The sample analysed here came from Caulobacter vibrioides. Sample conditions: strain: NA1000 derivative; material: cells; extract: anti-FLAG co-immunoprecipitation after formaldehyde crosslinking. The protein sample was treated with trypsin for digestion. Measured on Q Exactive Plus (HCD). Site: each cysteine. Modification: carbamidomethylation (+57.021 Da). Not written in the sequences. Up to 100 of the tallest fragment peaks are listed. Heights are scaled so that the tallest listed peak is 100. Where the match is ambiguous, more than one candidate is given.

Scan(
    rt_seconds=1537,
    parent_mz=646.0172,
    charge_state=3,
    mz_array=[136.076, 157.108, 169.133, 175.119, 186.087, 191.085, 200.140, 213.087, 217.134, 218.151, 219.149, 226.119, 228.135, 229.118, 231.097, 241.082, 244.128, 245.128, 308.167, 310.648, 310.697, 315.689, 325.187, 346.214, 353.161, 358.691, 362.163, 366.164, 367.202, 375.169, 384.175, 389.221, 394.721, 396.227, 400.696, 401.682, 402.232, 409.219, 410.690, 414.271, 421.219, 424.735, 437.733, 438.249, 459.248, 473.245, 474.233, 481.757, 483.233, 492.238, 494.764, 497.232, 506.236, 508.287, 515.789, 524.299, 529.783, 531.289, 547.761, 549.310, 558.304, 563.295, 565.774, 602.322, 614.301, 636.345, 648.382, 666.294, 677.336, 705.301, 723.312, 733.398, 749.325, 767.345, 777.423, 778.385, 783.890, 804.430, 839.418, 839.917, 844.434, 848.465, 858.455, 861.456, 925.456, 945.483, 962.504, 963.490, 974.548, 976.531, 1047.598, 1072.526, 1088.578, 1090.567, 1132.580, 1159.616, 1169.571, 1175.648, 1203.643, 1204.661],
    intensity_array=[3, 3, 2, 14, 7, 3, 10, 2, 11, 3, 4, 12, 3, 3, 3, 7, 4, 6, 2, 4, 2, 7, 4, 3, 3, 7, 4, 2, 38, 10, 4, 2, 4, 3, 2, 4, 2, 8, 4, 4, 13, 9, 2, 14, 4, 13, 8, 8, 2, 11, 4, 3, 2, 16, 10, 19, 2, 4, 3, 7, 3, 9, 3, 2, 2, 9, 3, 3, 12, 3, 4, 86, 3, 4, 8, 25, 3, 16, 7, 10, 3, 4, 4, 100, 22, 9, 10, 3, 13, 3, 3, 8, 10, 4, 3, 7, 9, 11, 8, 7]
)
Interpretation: RTYKVEANIGAPQVAYR, probability 99%
Chemical formula: C86H138N26O25 | Calculated mass: 1935.0326 Da | Error: -1.5 ppm | Explained intensity: 59% | Cleavages seen: 13 of 16 | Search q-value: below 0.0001 | Protein: Elongation factor G (fusA, B8H414) | Species: Caulobacter vibrioides | Measured neutral mass: 1935.030 Da
Explained peaks: 175.119 y1; 409.219 y3; 508.287 y4; 636.345 y5; 733.398 y6; 367.202 y6^2+; 804.430 y7; 861.456 y8; 974.548 y9; 1088.578 y10; 1159.616 y11; 421.219 b3; 549.310 b4; 648.382 b5; 777.423 b6; 389.221 b6^2+; 848.465 b7; 424.735 b7^2+; 962.504 b8; 481.757 b8^2+; 1203.643 b11; 602.322 b11^2+; 157.108 y1-H2O; 358.691 y6-NH3^2+; 844.434 y8-NH3; 315.689 b5-H2O^2+; 945.483 b8-NH3; 473.245 b8-NH3^2+; 529.783 b9-NH3^2+; 1175.648 a11; 186.087 int. AN; 200.140 int. NI-CO; 226.119 int. PQ; 228.135 int. NI; 229.118 int. VE; 325.187 int. PQV; 136.076 immonium Y